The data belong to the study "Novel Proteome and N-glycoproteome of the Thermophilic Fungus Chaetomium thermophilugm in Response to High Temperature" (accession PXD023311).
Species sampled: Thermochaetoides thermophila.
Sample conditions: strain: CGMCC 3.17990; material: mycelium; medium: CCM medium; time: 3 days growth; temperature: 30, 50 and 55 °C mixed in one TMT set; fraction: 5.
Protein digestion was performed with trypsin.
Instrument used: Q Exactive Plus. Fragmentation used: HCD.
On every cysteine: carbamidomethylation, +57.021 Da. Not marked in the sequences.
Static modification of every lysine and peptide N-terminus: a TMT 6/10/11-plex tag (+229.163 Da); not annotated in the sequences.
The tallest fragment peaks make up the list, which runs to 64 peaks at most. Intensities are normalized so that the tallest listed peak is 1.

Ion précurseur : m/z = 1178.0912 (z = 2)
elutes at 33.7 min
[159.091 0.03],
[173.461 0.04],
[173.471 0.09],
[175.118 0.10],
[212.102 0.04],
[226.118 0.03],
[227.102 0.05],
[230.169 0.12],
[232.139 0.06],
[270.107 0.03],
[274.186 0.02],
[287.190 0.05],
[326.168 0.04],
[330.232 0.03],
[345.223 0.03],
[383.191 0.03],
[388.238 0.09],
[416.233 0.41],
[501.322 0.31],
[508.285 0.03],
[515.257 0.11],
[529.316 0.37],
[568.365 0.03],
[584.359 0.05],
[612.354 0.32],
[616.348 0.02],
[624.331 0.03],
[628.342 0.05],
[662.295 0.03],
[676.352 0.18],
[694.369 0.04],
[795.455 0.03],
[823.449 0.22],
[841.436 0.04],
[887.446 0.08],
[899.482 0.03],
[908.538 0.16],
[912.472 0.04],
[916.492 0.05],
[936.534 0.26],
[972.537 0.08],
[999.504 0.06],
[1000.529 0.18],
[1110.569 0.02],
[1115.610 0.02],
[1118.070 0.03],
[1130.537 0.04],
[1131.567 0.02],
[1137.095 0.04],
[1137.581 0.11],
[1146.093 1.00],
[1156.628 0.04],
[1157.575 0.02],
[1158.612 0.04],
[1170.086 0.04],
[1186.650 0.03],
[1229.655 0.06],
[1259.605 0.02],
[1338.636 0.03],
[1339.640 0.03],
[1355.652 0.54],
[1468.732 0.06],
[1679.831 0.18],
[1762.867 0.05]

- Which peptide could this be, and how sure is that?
  GEIM[+15.9949]PNIPQMSAFWYAVR (99%)

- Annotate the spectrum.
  {"imm. W": 159.091, "y1": 175.118, "PN internal": 212.102, "PQ internal": 226.118, "intact tag": 230.169, "y2": 274.186, "b1": 287.190, "y3": 345.223, "a2": 388.238, "b2": 416.233, "a3": 501.322, "y4": 508.285, "b3": 529.316, "b4-CH4SO": 612.354, "PQMSAF internal": 662.295, "b4": 676.352, "y5": 694.369, "b6-CH4SO": 823.449, "y6": 841.436, "b6": 887.446, "y7": 912.472, "b7-CH4SO": 936.534, "a7": 972.537, "y8": 999.504, "b7": 1000.529, "y9": 1130.537, "precursor-CH4SO^2": 1146.093, "y11-NH3": 1338.636, "y11-NH3+i": 1339.640, "y11": 1355.652, "y12": 1468.732, "y14": 1679.831, "y15-CH4SO": 1762.867}

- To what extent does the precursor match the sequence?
  By calculation the m/z is 1178.0950, which means an error of -3.2 ppm.